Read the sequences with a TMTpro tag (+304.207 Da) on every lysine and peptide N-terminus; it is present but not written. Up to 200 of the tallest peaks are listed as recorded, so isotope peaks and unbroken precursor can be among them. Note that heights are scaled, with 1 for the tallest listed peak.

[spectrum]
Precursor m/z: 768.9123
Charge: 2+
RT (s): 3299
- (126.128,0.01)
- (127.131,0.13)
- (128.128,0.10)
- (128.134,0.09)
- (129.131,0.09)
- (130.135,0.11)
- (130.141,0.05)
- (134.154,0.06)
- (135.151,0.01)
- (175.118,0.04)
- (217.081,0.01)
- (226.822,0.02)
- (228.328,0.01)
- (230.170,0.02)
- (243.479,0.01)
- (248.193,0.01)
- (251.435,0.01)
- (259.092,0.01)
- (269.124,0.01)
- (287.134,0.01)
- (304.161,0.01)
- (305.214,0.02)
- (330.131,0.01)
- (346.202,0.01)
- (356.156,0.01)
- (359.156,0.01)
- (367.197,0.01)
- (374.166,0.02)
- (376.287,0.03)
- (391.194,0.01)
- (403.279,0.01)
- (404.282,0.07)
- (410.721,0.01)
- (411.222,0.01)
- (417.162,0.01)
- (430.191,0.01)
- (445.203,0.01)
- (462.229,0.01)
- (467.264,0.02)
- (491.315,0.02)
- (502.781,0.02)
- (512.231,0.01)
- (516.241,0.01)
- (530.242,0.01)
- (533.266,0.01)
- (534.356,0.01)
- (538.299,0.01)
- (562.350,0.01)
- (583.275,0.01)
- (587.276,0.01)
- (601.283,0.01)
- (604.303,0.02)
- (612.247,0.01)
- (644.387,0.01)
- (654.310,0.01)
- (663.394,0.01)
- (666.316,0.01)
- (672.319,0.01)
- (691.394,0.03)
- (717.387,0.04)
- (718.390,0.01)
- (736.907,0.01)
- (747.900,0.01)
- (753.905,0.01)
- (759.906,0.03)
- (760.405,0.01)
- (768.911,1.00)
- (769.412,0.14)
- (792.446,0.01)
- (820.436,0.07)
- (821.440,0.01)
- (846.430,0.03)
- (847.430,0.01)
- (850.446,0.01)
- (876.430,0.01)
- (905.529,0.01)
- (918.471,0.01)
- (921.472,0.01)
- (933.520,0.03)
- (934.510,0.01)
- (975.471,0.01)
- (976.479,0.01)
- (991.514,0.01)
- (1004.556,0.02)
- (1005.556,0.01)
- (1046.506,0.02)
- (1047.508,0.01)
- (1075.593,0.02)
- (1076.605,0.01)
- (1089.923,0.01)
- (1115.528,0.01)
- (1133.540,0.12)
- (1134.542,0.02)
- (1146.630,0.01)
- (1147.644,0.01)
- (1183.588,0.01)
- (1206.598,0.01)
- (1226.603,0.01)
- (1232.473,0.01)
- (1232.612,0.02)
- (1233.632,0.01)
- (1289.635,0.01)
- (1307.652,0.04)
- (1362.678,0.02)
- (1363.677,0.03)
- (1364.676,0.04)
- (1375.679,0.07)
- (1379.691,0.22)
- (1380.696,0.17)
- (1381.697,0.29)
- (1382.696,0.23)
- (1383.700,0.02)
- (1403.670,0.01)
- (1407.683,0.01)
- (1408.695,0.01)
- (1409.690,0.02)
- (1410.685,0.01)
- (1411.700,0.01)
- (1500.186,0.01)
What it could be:
1) VSAEEIAAASER: very strong, 99%
Precursor mass error: -1.0 ppm; Matched intensity: 64%; Cleavages seen: 11 of 11; Precursor neutral mass: 1535.810 Da
Assignments: 768.911 [precursor 2+]; 769.412 [precursor 2+ M+1]; 127.131 [tag reporter]; 1133.540 [y11]; 130.135 [tag reporter]; 128.128 [tag reporter]; 129.131 [tag reporter]; 128.134 [tag reporter]; 820.436 [b5]; 404.282 [b1]; 134.154 [tag reporter]; 130.141 [tag reporter]; 717.387 [y7]; 175.118 [y1]; 846.430 [y8]; 376.287 [a1]; 759.906 [precursor-H2O 2+]; 933.520 [b6]; 691.394 [b4]; 1046.506 [y10]; 1004.556 [b7]; 1134.542 [y11 M+1]; 1075.593 [b8]; 305.214 [cleaved tag]; 491.315 [b2]; 374.166 [y3-NH3]; 604.303 [y6]; 975.471 [y9]; 1146.630 [b9]; 562.350 [b3]; 533.266 [y5]; 135.151 [tag reporter]; 126.128 [tag reporter]; 462.229 [y4]; 417.162 [internal-SAEE]; 391.194 [y3]; 792.446 [a5]; 445.203 [y4-NH3]; 821.440 [b5 M+1]; 847.430 [y8 M+1]; 1115.528 [y11-H2O]; 718.390 [y7 M+1]; 304.161 [y2]; 760.405 [precursor-H2O 2+ M+1]; 905.529 [a6]; 217.081 [internal-SE]; 534.356 [a3]; 587.276 [y6-NH3]; 516.241 [y5-NH3]; 287.134 [y2-NH3]; 1047.508 [y10 M+1]; 976.479 [y9 M+1]; 663.394 [a4]; 1005.556 [b7 M+1]; 259.092 [internal-EE]; 1076.605 [b8 M+1]; 359.156 [internal-AASE]; 330.131 [internal-AEE]

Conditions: Cleavage enzyme: trypsin. The instrument in this experiment was Orbitrap Fusion Lumos.